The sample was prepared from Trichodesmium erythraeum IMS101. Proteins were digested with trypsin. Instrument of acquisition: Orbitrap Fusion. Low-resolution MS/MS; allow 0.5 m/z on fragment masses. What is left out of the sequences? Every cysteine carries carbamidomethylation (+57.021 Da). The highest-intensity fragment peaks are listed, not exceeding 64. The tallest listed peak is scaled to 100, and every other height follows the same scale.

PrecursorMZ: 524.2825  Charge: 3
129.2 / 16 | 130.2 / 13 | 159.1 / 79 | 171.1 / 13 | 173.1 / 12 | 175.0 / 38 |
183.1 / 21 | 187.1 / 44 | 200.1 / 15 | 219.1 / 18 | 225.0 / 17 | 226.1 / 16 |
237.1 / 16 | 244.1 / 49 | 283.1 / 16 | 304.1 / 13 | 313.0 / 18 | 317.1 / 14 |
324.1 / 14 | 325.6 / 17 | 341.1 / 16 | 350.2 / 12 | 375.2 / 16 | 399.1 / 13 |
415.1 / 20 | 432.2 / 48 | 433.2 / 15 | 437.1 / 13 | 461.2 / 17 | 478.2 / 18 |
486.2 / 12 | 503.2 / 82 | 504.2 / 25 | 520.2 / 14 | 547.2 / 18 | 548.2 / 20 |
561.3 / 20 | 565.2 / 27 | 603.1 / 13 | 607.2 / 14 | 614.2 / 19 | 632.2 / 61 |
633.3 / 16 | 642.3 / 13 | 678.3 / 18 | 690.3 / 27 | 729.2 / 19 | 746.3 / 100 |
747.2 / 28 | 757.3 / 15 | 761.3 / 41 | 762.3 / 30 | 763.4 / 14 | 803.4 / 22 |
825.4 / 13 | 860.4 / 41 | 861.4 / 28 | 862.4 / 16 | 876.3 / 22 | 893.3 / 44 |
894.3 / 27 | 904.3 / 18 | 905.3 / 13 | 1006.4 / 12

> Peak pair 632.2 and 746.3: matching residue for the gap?
The gap equals 114.1 and corresponds to asparagine (N), which has a residue mass of 114.0.

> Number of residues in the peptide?
The peptide is 13 residues long.

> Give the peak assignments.
171.1 -> b(3) 2+ | 175.0 -> y(1) | 225.0 -> b(2)-NH3 | 283.1 -> b(5) 2+ | 304.1 -> y(2) | 324.1 -> b(3)-NH3 | 341.1 -> b(3) | 415.1 -> y(3)-NH3 | 432.2 -> y(3) | 433.2 -> y(3) isotope | 461.2 -> b(8)-H2O 2+ or b(4)-NH3 | 478.2 -> b(4) | 503.2 -> y(4) | 504.2 -> y(4) isotope | 547.2 -> y(9) 2+ or b(5)-H2O | 548.2 -> b(5)-NH3 | 561.3 -> b(10)-H2O 2+ | 565.2 -> b(5) | 614.2 -> y(5)-H2O | 632.2 -> y(5) | 633.3 -> y(5) isotope | 678.3 -> b(6) | 729.2 -> y(6)-NH3 | 746.3 -> y(6) | 747.2 -> y(6) isotope | 825.4 -> b(7) | 876.3 -> y(7)-NH3 | 893.3 -> y(7) | 894.3 -> y(7) isotope | 1006.4 -> y(8)

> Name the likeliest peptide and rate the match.
KLVHSLFNEAQER
Posterior probability: 99%

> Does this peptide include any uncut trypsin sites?
1 left uncut: after K1.

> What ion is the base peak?
What appears at m/z 746.3 is y(6), namely the last 6 residues (NEAQER), charge 1+.

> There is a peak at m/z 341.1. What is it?
That peak, m/z 341.1, is b(3): the first 3 residues (KLV), charge 1+.